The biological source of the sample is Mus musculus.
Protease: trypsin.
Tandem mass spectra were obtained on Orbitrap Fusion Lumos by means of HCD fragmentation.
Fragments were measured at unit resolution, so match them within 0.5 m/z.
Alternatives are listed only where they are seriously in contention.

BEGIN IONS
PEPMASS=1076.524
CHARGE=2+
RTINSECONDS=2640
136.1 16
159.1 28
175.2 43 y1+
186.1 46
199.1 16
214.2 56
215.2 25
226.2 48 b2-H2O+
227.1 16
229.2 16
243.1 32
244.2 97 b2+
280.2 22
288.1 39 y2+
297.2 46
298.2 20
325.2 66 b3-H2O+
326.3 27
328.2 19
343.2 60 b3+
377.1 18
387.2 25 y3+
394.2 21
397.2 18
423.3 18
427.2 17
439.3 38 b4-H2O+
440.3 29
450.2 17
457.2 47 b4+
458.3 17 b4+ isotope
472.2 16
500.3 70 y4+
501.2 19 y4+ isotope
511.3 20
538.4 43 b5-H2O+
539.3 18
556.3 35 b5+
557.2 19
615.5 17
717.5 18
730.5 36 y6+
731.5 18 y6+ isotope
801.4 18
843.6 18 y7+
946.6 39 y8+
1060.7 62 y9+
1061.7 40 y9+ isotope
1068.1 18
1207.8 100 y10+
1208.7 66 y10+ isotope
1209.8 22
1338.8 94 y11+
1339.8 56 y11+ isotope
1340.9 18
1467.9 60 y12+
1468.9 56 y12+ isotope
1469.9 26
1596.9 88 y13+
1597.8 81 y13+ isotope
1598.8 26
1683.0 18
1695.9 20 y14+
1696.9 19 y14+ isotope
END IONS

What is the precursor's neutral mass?
(m/z − 1.00728) × 2 = 2151.033 Da.

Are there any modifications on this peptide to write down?
Negative.

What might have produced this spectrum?
ENVNVEEMFNCITELVLR (prob. 99%)

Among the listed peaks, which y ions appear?
y1, y2, y3, y4, y6, y7, y8, y9, y10, y11, y12, y13 and y14.

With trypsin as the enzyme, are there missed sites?
No.

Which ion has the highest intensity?
Ion y10+ is the peak at m/z 1207.8: the last 10 residues (FNCITELVLR), charge 1+.

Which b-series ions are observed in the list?
b2, b3, b4 and b5.